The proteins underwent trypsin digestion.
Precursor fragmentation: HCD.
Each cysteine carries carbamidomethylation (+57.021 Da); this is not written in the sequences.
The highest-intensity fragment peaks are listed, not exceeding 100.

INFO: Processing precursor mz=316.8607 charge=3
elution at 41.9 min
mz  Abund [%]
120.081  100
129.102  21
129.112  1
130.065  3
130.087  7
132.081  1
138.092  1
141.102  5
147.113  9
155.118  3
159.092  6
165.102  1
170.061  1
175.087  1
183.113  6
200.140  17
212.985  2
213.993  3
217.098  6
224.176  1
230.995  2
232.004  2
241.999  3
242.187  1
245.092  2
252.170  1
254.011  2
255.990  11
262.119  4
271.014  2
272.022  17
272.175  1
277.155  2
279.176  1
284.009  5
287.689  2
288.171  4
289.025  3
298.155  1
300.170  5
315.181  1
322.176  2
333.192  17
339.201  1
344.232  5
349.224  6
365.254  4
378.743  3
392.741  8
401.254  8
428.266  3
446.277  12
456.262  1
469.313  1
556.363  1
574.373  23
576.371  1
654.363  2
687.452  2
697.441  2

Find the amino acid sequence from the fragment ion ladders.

The precursor appears at m/z 316.8607 with charge 3+; its neutral mass is 947.560 Da.

y series from the C-terminal end, starting value H2O + H+ (19.018):
y1 147.113: +128.095 = K
y2 333.192: +186.079 = W
y3 446.277: +113.085 = L/I
y4 574.373: +128.096 = K
y5 687.452: +113.079 = L/I
From the final y ion to the whole peptide (MH+): 261.12 = a mass that would fit F + N

Combined: [261.12]LKLWK. These steps give only the mass of each gap. Read L as L or I.

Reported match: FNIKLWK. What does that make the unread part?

- FN: calculated 261.111, observed 261.12
Whole peptide: calculated 947.559 Da, measured 947.560.

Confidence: very strong
Identified fragments: 120.081 imm F | 129.102 y1-H2O | 130.087 y1-NH3 | 147.113 y1 | 159.092 imm W | 242.187 internal IK | 245.092 b2-NH3 | 262.119 b2 | 272.175 internal LW-CO | 279.176 y4-NH3^2 | 287.689 y4^2 | 300.170 internal LW | 315.181 y2-H2O | 333.192 y2 | 344.232 y5^2 | 392.741 y6-NH3^2 | 401.254 y6^2 | 428.266 y3-H2O | 446.277 y3 | 469.313 internal NIKL | 556.363 y4-H2O | 574.373 y4 | 687.452 y5